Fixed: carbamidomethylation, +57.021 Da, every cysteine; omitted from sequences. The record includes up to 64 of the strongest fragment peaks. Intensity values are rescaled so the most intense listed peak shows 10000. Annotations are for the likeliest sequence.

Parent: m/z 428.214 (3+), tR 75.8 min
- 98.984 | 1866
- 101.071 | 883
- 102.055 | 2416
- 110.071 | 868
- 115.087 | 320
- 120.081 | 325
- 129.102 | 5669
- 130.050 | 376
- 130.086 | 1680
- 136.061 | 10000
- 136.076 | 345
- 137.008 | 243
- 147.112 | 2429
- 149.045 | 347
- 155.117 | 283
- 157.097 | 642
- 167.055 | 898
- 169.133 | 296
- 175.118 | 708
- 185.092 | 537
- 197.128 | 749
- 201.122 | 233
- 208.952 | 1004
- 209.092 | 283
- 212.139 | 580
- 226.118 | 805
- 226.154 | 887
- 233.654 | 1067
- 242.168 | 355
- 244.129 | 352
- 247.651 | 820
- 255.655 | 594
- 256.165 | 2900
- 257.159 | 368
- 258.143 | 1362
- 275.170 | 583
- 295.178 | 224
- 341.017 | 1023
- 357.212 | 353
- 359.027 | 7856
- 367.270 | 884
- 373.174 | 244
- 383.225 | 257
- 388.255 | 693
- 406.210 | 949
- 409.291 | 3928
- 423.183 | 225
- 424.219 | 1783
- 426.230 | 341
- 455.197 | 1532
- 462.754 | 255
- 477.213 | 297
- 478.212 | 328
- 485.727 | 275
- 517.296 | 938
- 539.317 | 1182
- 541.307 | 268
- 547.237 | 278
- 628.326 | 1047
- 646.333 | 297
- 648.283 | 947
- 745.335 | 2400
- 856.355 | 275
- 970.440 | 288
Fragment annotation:
- 129.102: y1-H2O
- 147.112: y1
- 102.055: immonium E
- 130.086: y1-NH3
- 455.197: y7-NH3^2
- 258.143: y2-NH3
- 539.317: b5-H3PO4
- 628.326: y5-H2O
- 517.296: y4
- 101.071: immonium Q
- 226.118: b2-H2O
- 388.255: y3
- 275.170: y2
- 257.159: y2-H2O
- 357.212: b3
- 244.129: b2
- 426.230: b4-H3PO4
- 646.333: y5
Possible identities:
1. KDLS(+79.97)LEEIQK (99%)
Modified residues: phosphorylation on S4
Theoretical neutral mass: 1281.6217 Da
Residues the ladder does not order: K1-D2, S4-L5

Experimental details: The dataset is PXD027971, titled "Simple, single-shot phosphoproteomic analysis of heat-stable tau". The study's record names Macaca mulatta and Rattus norvegicus. Experimental condition: material: dorsolateral prefrontal cortex; time: 19.5 years of age; age group: aged, low tau phosphorylation; extract: heat-stable fraction, TiO2 phosphopeptide enrichment. Enzymatic digestion was performed using trypsin. Instrument of acquisition: Q Exactive.